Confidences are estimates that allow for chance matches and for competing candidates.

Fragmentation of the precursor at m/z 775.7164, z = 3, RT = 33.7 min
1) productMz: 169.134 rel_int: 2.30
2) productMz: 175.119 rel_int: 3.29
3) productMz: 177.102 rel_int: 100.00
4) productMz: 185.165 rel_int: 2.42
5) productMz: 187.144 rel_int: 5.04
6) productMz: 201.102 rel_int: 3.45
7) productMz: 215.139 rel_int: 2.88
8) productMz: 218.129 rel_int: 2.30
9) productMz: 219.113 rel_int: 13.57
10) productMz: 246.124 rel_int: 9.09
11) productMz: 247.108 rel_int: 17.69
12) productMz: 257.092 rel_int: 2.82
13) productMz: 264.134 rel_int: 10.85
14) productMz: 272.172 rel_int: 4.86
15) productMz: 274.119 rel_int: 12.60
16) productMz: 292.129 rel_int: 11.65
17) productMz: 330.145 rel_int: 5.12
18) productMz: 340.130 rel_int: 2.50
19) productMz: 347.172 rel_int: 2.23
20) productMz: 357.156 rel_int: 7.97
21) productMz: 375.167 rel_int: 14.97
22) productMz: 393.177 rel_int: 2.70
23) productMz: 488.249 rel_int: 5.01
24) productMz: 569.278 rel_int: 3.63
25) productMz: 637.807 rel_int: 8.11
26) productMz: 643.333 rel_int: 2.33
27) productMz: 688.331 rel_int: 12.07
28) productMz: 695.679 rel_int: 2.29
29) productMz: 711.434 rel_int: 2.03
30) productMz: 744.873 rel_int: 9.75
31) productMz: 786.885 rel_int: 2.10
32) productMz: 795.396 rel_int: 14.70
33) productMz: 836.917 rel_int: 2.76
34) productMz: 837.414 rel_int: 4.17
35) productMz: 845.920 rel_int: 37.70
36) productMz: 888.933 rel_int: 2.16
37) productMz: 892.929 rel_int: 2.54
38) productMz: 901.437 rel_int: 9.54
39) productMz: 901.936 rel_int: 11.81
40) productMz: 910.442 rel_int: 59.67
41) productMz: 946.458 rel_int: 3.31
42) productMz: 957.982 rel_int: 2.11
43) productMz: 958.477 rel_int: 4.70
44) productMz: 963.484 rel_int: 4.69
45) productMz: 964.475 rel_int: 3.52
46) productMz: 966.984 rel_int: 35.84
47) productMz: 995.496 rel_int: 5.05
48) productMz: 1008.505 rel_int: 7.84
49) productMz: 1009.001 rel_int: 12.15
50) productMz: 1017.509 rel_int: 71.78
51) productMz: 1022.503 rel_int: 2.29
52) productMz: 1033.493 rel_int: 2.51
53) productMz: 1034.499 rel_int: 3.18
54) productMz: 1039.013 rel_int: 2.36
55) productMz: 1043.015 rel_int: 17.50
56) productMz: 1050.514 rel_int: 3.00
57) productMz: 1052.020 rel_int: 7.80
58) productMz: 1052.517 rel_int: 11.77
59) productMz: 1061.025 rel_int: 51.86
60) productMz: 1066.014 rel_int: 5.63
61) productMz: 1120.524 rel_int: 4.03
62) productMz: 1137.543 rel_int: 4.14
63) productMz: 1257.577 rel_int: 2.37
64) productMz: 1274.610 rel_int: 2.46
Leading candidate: (+57.02)-FSTIETTLTHSSPMSYGRPR (fairly confident, 85%); or none of these (doubtful, 15%)
Mods: carbamidomethylation on the N-terminus | Mass error: +2.3 ppm | Intensity explained: 83% | Backbone bonds with an ion: 14 of 19 | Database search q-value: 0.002 | Organism: Arabidopsis thaliana | Order not fixed by the main ion series: P13-R18
Assigned peaks: a_1+ 177.102, y_18++ 1017.509, y_16++ 910.442, y_19++ 1061.025, y_15++ 845.920, y_17++ 966.984, b_3-H2O+ 375.167, y_14++ 795.396, b_2-H2O+ 274.119, y_18-NH3++ 1009.001, y_12++ 688.331, y_16-NH3++ 901.936, y_19-NH3++ 1052.517, b_2+ 292.129, a_2+ 264.134, y_13++ 744.873, y_16-H2O++ 901.437, y_11++ 637.807, y_18-H2O++ 1008.505, y_19-H2O++ 1052.020, TI-CO internal 187.144, b_4-H2O+ 488.249, y_2+ 272.172, y_17-NH3++ 958.477, y_8+ 963.484, y_15-H2O++ isotope 837.414, y_10+ 1137.543, y_10-NH3+ 1120.524, y_10++ 569.278, y_8-NH3+ 946.458, y_1+ 175.119, y_9-NH3+ isotope 1034.499, y_9+ 1050.514, TI internal 215.139, y_15-H2O++ 836.917, b_3+ 393.177, y_9-NH3+ 1033.493, y_11+ 1274.610, y_11-NH3+ 1257.577, y_17-H2O++ 957.982

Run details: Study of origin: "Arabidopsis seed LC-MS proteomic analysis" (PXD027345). The sample was obtained from Arabidopsis thaliana. The sample: strain: Columbia-0; material: germinating seeds; genotype: wild type; extract: total protein, chloroform/methanol precipitation, tryptic digest. The digesting enzyme was trypsin. MS/MS on Q Exactive HF, fragmentation by HCD.